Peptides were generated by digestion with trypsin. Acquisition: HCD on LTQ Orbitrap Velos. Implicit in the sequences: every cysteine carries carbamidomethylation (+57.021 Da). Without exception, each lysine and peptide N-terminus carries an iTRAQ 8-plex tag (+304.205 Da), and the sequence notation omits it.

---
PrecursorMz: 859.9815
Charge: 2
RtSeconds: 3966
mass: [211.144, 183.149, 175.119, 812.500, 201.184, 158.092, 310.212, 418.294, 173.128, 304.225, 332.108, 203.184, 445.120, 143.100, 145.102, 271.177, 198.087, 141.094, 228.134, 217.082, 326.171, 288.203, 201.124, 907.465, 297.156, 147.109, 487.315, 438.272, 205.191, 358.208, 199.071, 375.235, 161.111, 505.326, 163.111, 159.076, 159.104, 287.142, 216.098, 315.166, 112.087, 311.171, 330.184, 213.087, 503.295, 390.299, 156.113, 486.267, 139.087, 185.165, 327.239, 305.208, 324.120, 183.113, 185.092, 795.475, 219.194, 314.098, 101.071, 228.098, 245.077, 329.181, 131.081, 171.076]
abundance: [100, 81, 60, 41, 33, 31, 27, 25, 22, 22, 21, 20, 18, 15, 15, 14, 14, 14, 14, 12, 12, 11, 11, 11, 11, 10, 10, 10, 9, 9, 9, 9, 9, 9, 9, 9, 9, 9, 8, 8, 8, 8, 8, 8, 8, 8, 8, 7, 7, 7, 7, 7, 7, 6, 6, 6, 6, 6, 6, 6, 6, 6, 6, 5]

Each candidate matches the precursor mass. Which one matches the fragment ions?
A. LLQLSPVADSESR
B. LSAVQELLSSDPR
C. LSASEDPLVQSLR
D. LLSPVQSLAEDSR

Choice C, LSASEDPLVQSLR.

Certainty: near certain, 99%
Peak assignments: y1 at 175.119, y2 at 288.203, y3 at 375.235, y4 at 503.295, y7 at 812.500, b1 at 418.294, b2 at 505.326, b6 at 907.465, y1-17 at 158.092, y2-17 at 271.177, y3-17 at 358.208, y4-17 at 486.267, y7-17 at 795.475, b2-18 at 487.315, a1 at 390.299, int VQS-18 at 297.156, int PLV at 310.212, int QSL-18 at 311.171, int SED-18 at 314.098, int VQS at 315.166, int DPL at 326.171, int QSL at 329.181, int SED at 332.108, int PLVQ at 438.272, imm Q at 101.071, imm R-17 at 112.087, tag ion at 305.208